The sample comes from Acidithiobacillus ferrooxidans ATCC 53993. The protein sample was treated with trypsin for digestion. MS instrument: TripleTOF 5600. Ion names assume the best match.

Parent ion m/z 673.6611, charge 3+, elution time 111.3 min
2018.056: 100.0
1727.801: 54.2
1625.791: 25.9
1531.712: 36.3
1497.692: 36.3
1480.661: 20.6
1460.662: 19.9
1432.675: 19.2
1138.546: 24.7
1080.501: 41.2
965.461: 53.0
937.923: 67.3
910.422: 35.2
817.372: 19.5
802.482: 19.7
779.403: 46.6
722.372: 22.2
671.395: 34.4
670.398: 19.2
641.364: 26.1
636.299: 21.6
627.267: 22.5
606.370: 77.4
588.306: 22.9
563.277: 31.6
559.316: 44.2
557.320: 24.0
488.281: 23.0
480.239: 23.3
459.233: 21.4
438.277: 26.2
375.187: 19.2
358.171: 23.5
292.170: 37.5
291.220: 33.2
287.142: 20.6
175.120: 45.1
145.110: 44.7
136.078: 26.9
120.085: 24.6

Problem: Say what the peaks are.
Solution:
y1+ +R: 175.120
y4+ +LAE: 488.281
y5+ +A: 559.316
y6+ +Y: 722.372
y7+ +G: 779.403
y8+ +W: 965.461
y9+ +D: 1080.501
y13+: 1497.692
y15+ +TE: 1727.801
b5+: 636.299
b11+: 1460.662
b12+ +A: 1531.712
y3-NH3+: 358.171
y13-NH3+: 1480.661
a11+: 1432.675
imm. Y: 136.078

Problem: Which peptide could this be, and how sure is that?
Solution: [+144.1021]-FTEGGFRDWGYALAER, 0.99

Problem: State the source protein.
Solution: Isocitrate dehydrogenase [NADP] (DN052_06110, A0A2W1KUY0), residues 235 to 250 (not unique: other genes encoding it, 1).

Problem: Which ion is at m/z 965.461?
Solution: Identity of m/z 965.461: y8+ - the last 8 residues (WGYALAER), charge 1+.

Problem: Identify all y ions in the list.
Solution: y1, y4, y5, y6, y7, y8, y9, y13 and y15.